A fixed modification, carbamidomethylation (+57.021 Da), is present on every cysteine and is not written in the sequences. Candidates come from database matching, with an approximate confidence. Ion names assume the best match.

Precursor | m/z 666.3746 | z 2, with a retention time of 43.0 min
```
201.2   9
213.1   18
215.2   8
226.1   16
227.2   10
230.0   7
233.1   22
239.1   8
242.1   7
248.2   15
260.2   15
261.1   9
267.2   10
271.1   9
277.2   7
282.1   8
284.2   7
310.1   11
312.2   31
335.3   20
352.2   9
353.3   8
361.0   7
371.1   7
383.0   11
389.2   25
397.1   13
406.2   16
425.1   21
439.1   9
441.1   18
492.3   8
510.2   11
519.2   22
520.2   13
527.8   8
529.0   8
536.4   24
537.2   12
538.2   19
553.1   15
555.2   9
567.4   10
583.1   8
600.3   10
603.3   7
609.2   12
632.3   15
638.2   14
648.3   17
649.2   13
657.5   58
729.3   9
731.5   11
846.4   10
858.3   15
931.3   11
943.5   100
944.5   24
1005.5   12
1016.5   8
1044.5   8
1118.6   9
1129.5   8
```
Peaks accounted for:
m/z 600.3: y6+
m/z 729.3: y7+
m/z 858.3: y8+
m/z 1005.5: y9+
m/z 1118.6: y10+
m/z 603.3: b5+
m/z 931.3: b9+
m/z 1044.5: b10+
m/z 271.1: y2-NH3+
m/z 310.1: b3-NH3+
m/z 657.5: p-H2O++
Possible identities:
- GRIFEEAAGLLR - 99%
Chemical formula: C59H98N18O17
Calculated monoisotopic mass: 1330.7357 Da
Precursor mass error: -0.8 ppm
Intensity explained: 17%
Bonds covered: 7 of 11
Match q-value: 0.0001
Protein's organism: Bacillus subtilis
Measured neutral mass: 1330.735 Da
Residues whose order the peaks leave open: G1-R2, A7-G9, L11-R12

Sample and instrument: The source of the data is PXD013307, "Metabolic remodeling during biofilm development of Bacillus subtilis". Derived from Bacillus subtilis subsp. subtilis NCIB 3610 = ATCC 6051 = DSM 10. Recorded for this sample: strain: NCIB 3610; material: pellicle biofilm cells; time: 28 h. The peptides result from digestion with trypsin. Precursor fragmentation: HCD. Fragment m/z values are accurate only to about 0.5.